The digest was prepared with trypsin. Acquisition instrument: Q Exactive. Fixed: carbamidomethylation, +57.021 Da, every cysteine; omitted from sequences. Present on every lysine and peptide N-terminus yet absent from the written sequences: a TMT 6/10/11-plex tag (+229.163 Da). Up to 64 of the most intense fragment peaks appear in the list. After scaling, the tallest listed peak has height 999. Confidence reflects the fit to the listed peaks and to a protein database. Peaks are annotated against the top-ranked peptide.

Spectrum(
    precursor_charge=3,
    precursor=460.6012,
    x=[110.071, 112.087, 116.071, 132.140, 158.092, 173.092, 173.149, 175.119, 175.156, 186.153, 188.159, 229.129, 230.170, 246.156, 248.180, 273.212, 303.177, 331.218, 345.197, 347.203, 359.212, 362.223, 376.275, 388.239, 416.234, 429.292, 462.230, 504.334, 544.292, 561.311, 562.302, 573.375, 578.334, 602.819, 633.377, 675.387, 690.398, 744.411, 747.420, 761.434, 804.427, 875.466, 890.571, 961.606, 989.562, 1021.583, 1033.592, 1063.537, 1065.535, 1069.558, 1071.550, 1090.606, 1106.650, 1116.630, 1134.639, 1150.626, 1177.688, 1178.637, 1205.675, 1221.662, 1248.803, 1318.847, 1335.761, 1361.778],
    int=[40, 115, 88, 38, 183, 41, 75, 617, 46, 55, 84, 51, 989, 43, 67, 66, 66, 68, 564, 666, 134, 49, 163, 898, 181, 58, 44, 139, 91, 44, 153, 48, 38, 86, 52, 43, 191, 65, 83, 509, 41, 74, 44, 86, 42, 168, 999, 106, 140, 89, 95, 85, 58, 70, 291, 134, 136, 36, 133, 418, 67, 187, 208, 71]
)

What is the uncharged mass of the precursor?
With 1.00728 as the proton mass, (m/z − 1.00728) × 3 = 1378.782 Da.

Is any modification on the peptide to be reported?
No, none to report.

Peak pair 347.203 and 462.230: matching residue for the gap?
The separation is 115.027, consistent with aspartate (D) at residue mass 115.027.

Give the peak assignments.
1033.592: b5
230.170: whole tag
347.203: y3
175.119: y1
1134.639: b6
690.398: p^2
158.092: y1-NH3
1021.583: y7
1177.688: a7
359.212: b1
1205.675: b7
112.087: imm. R-NH3
1116.630: b6-H2O
331.218: a1
1106.650: a6
229.129: y2-NH3
462.230: y4
561.311: b3
675.387: internal TTKD
246.156: y2

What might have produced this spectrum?
  ETTKDTAR	firm

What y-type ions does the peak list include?
y1, y2, y3, y4 and y7.

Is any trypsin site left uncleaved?
It contains 1, located after K4.

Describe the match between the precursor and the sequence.
Calculation gives m/z 460.6013, hence an error of -0.3 ppm.